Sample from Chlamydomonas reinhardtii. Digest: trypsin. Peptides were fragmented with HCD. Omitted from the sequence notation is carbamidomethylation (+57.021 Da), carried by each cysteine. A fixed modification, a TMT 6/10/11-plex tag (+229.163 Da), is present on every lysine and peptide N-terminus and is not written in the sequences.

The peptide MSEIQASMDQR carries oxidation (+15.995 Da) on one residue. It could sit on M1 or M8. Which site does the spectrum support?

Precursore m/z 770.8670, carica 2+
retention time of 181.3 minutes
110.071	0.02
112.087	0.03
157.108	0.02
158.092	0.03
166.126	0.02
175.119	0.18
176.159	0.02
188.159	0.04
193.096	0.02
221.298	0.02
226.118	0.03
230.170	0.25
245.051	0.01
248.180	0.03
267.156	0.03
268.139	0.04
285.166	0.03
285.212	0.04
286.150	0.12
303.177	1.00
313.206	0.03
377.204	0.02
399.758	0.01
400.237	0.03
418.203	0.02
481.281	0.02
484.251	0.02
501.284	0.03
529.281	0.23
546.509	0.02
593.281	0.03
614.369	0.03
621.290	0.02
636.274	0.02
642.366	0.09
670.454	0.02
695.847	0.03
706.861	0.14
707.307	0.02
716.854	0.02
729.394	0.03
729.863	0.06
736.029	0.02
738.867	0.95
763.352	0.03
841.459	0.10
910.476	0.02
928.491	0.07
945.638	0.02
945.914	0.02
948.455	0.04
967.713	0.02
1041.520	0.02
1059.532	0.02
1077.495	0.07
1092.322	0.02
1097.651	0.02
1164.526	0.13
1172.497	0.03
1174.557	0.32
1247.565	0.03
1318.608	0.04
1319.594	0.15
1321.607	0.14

The modification is on M1: M[Oxidation]SEIQASMDQR. The site that agrees with y8 at 948.455, y9 at 1077.495 and y10 at 1164.526 is M1 and not M8.

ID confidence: very high, 99%
Ions assigned: 175.12 (y1 +R), 303.18 (y2 +Q), 418.20 (y3 +D), 636.27 (y5 +SM), 707.31 (y6 +A), 948.46 (y8 +IQ), 1077.50 (y9 +E), 1164.53 (y10 +S), 377.20 (b1 +M[Oxidation]), 593.28 (b3 +SE), 157.11 (y1-18), 158.09 (y1-17), 285.17 (y2-18), 286.15 (y2-17), 400.24 (b2-64), 529.28 (b3-64), 642.37 (b4-64), 841.46 (b6-64), 928.49 (b7-64), 1059.53 (b8-64), 1174.56 (b9-64), 738.87 (prec-64^2), 112.09 (immonium R-17), 230.17 (whole tag)